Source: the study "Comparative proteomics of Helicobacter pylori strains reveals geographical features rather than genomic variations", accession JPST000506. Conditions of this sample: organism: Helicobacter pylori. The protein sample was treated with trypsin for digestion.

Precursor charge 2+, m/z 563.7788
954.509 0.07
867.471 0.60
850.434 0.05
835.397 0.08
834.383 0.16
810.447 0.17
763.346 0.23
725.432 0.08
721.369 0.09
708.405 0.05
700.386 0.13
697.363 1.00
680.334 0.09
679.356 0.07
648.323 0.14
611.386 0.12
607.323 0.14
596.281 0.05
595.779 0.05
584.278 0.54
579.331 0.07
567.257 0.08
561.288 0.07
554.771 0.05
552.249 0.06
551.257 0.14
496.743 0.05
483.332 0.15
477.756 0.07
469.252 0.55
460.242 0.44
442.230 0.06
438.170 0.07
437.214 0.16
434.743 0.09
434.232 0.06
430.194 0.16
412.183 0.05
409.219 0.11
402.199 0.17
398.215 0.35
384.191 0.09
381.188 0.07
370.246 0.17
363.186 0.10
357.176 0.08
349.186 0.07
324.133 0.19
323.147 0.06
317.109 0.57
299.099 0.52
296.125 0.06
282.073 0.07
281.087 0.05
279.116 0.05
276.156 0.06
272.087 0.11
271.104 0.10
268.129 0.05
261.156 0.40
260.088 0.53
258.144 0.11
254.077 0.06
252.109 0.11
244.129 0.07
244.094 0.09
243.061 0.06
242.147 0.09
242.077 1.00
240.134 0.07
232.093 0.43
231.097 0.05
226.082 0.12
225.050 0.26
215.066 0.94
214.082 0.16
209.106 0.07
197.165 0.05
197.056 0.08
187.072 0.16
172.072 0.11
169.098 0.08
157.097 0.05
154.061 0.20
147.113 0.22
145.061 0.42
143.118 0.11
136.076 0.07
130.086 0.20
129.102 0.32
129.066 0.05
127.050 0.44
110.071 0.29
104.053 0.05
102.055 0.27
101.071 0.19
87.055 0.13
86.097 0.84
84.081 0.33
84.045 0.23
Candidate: [Carbamidomethyl]-DSGILDAHNK (prob. 80%) or D[Carbamidomethyl]SGILDAHNK (prob. 10%)
Too few site-determining ions to place the modification firmly.
Measured neutral mass: 1125.543 Da
Peak identities, taking the likeliest candidate:
ion	m/z
imm(K-NH3)	84.08
imm(L/I)	86.10
imm(N)	87.06
imm(H)	110.07
y1-H2O	129.10
y1-NH3	130.09
a1	145.06
y1	147.11
DA internal	187.07
AH internal	209.11
a2	232.09
SGI-H2O internal	240.13
b2-H2O	242.08
y2-NH3	244.13
HN internal	252.11
SGI internal	258.14
b2	260.09
y2	261.16
b3-H2O	299.10
b3	317.11
AHN internal	323.15
DAH internal	324.13
y6++	349.19
y3-NH3	381.19
y3	398.22
a4	402.20
b4-H2O	412.18
b4	430.19
LDAH internal	437.21
DAHN internal	438.17
y4	469.25
y9++	477.76
precursor-H2O++	554.77
y5-NH3	567.26
y5	584.28
y6-H2O	679.36
y6-NH3	680.33
y6	697.36
y7	810.45
y8	867.47
y9	954.51